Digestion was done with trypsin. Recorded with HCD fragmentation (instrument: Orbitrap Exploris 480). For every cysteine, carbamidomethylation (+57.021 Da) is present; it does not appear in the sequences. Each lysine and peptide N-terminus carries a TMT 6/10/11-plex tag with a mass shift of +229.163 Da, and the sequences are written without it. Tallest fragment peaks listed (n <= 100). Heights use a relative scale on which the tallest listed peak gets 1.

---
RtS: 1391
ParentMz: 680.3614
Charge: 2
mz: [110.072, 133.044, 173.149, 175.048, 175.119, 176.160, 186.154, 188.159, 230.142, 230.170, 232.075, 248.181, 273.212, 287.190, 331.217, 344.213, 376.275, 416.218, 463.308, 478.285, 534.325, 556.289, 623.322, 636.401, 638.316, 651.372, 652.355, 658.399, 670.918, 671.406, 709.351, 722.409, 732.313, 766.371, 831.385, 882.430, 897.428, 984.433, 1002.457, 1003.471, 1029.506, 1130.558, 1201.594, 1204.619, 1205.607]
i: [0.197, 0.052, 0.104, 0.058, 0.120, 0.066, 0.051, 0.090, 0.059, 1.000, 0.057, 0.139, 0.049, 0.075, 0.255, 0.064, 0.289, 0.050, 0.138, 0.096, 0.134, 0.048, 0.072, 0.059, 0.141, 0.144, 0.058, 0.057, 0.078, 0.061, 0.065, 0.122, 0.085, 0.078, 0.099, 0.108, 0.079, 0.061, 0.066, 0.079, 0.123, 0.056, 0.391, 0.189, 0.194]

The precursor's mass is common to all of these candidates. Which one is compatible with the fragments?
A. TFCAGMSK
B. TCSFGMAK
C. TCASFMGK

Option: A; peptide: TFCAGMSK. A count of matched b and y ions gives 13 for A, 4 for B and 4 for C.

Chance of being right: 99%
Annotated peaks: 376.275 y1; 463.308 y2; 651.372 y4; 722.409 y5; 882.430 y6; 1029.506 y7; 331.217 b1; 478.285 b2; 638.316 b3; 709.351 b4; 766.371 b5; 897.428 b6; 984.433 b7; 133.044 Imm-C(cam); 230.170 tag ion